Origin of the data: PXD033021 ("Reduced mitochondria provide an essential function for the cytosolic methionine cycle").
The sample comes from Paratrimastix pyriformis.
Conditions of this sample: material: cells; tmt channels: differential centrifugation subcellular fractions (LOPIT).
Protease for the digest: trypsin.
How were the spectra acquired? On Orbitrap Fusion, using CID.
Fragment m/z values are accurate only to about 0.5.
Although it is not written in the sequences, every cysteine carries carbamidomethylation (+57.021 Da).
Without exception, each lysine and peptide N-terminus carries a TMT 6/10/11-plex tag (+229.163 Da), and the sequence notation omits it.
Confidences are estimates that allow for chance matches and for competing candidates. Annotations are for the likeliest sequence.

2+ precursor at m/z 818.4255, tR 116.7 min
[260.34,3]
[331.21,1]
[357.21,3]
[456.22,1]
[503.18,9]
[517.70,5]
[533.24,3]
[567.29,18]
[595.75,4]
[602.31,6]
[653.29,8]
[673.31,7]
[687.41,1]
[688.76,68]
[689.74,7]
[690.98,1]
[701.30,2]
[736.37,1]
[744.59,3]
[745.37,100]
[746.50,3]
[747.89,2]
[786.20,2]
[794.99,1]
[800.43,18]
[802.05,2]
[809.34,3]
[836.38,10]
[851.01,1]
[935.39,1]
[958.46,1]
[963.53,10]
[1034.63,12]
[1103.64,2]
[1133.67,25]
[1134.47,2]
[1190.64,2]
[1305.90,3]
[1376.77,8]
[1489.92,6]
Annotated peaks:
m/z 260.34: y_2+ +IQ
m/z 503.18: y_5+ +GDA
m/z 836.38: y_8+ +YAV
m/z 533.24: b_3+ +TSD
m/z 701.30: b_5+ +PA
m/z 800.43: b_6+ +V
m/z 963.53: b_7+ +Y
m/z 1034.63: b_8+ +A
m/z 1133.67: b_9+ +V
m/z 1190.64: b_10+ +G
m/z 1376.77: b_12+ +DA
m/z 1489.92: b_13+ +I
m/z 809.34: prec-H2O++
m/z 1134.47: b_9+ 13C
Proposed peptide: TSDPAVYAVGDAIQ (confidence 0.99)
Mass error: +0.6 ppm | Matched intensity: 31% | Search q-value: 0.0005 | Taxon: Paratrimastix pyriformis | Observed mass: 1634.836 Da | Termini: one end was not made by the enzyme | Residues whose order the peaks leave open: T1-D3, P4-A5, D11-A12